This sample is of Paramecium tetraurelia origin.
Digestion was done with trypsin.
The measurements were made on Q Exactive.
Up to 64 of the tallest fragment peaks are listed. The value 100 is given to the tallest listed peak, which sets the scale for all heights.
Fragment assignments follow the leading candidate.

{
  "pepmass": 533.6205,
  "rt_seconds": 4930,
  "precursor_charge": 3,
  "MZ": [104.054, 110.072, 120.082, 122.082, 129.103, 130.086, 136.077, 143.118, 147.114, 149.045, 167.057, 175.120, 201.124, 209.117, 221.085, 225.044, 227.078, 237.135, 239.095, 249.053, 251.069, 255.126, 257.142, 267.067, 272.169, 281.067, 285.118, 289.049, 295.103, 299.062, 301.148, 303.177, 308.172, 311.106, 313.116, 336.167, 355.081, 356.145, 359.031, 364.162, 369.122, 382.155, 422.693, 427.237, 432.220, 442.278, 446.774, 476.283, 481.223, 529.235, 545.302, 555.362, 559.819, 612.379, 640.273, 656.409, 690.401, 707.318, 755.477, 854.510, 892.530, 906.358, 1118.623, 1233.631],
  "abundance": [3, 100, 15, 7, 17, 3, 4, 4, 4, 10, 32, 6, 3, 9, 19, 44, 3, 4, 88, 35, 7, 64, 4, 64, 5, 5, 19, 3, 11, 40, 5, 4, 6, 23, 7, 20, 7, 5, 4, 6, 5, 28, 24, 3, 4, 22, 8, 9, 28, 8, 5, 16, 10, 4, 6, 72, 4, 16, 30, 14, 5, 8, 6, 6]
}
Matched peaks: y1 at 175.120, y2 at 272.169, y4 at 442.278, y5 at 555.362, y6 at 656.409, y7 at 755.477, y8 at 892.530, y8^2+ at 446.774, y10 at 1118.623, y10^2+ at 559.819, b3 at 382.155, b4 at 481.223, b6 at 707.318, b7^2+ at 422.693, int(HAV) at 308.172, int(PEH) at 364.162, imm M at 104.054, imm H at 110.072
Peptide call: [Acetyl]-MHAVPEHVTIGLPR
P(correct): 99%
Formula: C71H115N21O19S
Precursor mass error: -0.1 ppm
Matched intensity: 37%
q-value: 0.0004
Measured neutral mass: 1597.840 Da
Order not fixed by the main ion series: M1-A3, P5-E6, G11-L12